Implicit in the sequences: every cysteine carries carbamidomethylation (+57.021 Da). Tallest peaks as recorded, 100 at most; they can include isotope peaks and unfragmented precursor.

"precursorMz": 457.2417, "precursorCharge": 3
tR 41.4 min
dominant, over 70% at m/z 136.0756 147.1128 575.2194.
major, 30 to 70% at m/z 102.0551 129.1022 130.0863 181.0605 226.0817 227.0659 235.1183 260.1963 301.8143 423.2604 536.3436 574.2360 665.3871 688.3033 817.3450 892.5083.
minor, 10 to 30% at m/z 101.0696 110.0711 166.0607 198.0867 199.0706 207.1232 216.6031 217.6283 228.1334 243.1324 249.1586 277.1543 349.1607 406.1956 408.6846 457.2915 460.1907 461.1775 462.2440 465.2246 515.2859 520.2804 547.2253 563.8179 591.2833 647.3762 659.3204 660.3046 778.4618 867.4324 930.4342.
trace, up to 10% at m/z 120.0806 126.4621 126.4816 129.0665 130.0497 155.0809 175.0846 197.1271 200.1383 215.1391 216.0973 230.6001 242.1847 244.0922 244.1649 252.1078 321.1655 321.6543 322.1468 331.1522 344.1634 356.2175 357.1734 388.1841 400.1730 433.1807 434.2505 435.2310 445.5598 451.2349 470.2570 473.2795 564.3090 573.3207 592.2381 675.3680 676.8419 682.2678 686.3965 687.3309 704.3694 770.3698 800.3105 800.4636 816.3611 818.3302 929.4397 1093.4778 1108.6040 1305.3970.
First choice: QDPHNIELYLK (0.99)
Calculated mass: 1368.7038 Da
Precursor mass error: -0.4 ppm
Taxon: Sordaria macrospora
Precursor neutral mass: 1368.703 Da
Cleavage: one end was not made by the enzyme
Order not shown by the fragments: Q1-D2
Peak identities: 147.1128: y1 +K, 260.1963: y2 +L, 423.2604: y3 +Y, 536.3436: y4 +L, 665.3871: y5 +E, 778.4618: y6 +I, 892.5083: y7 +N, 515.2859: y8(2+) +H, 563.8179: y9(2+) +P, 244.0922: b2 +QD, 592.2381: b5 +PHN, 129.1022: y1-H2O, 130.0863: y1-NH3, 242.1847: y2-H2O, 647.3762: y5-H2O, 1108.6040: y9-H2O, 226.0817: b2-H2O, 227.0659: b2-NH3, 460.1907: b4-H2O, 461.1775: b4-NH3, 230.6001: b4-H2O(2+), 574.2360: b5-H2O, 575.2194: b5-NH3, 687.3309: b6-H2O, 688.3033: b6-NH3, 344.1634: b6-H2O(2+), 816.3611: b7-H2O, 817.3450: b7-NH3, 408.6846: b7-H2O(2+), 929.4397: b8-H2O, 930.4342: b8-NH3, 465.2246: b8-H2O(2+), 1093.4778: b9-NH3, 101.0696: a1, 216.0973: a2, 451.2349: parent-H2O(3+), 200.1383: int(NI-CO), 207.1232: int(PH-CO), 215.1391: int(IE-CO), 228.1334: int(NI), 235.1183: int(PH), 243.1324: int(IE), 249.1586: int(LY-CO), 252.1078: int(HN), 277.1543: int(LY), 349.1607: int(PHN), 356.2175: int(IEL), 357.1734: int(NIE), 388.1841: int(ELY-H2O), 406.1956: int(ELY), 462.2440: int(PHNI), 470.2570: int(NIEL), 591.2833: int(PHNIE), 704.3694: int(PHNIEL), 102.0551: Imm-E, 110.0711: Imm-H, 136.0756: Imm-Y

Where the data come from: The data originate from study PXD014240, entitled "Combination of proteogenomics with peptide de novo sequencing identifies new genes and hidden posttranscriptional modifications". The sample is from Sordaria macrospora. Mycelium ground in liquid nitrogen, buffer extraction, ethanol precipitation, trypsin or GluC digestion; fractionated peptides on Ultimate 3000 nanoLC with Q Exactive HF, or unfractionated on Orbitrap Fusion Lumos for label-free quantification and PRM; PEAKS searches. Experimental condition: strain: R19027 (wild type); genotype: wild type; genome: PRJNA391581; material: mycelium; time: 7 days; medium: BMM liquid medium; method: trypsin digestion, pH 8. Protein digestion was performed with trypsin.